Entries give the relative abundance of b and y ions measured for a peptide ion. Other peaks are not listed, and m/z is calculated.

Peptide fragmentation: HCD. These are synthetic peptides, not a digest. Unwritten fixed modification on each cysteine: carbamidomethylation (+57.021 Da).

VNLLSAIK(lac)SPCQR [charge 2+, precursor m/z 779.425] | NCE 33
(214.119, 100.0) b2
(327.203, 57.6) b3
(175.119, 17.8) y1
(598.356, 6.5) b6
(303.178, 4.2) y2
(440.287, 3.8) b4

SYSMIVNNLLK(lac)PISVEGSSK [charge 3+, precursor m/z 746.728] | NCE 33
(606.309, 100.0) y6
(903.478, 84.2) y9
(795.371, 78.8) b7
(693.341, 30.6) y7
(1103.594, 22.0) y10
(378.198, 15.6) y4
(251.103, 14.4) b2
(338.135, 14.1) b3
(507.241, 12.1) y5
(806.425, 8.3) y8
(452.243, 6.7) y9 2+
(1216.678, 6.3) y11
(1022.498, 5.4) b9
(552.301, 5.3) y10 2+
(147.113, 5.1) y1
(469.175, 4.4) b4
(161.092, 4.4) y3 2+
(582.259, 4.1) b5
(1135.582, 3.4) b10
(234.145, 2.3) y2

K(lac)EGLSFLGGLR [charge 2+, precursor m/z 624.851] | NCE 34
(919.536, 100.0) y9
(749.430, 45.8) y7
(1048.579, 34.3) y10
(175.119, 25.4) y1
(387.187, 23.9) b3
(330.166, 19.1) b2
(402.246, 14.0) y4
(662.398, 13.3) y6
(862.515, 9.9) y8
(515.330, 9.1) y5
(288.203, 5.9) y2
(345.224, 3.3) y3
(500.271, 1.7) b4

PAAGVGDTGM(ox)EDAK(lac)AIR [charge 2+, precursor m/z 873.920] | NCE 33
(630.393, 100.0) y5
(175.119, 69.2) y1
(359.240, 46.9) y3
(745.420, 40.7) y6
(874.463, 33.7) y7
(559.356, 21.6) y4
(169.097, 19.7) b2
(288.203, 17.5) y2
(873.377, 9.5) b10

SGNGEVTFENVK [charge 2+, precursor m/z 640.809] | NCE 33
(737.383, 100.0) y6
(836.451, 75.6) y7
(1022.515, 36.7) y9
(636.335, 33.6) y5
(360.224, 25.2) y3
(145.061, 22.1) b2
(489.267, 21.8) y4
(965.494, 18.3) y8
(147.113, 17.5) y1
(316.125, 14.5) b4
(246.181, 12.5) y2
(259.104, 9.3) b3
(445.168, 7.4) b5
(1136.558, 3.4) y10
(544.236, 2.6) b6
(1193.580, 1.0) y11
(645.284, 1.0) b7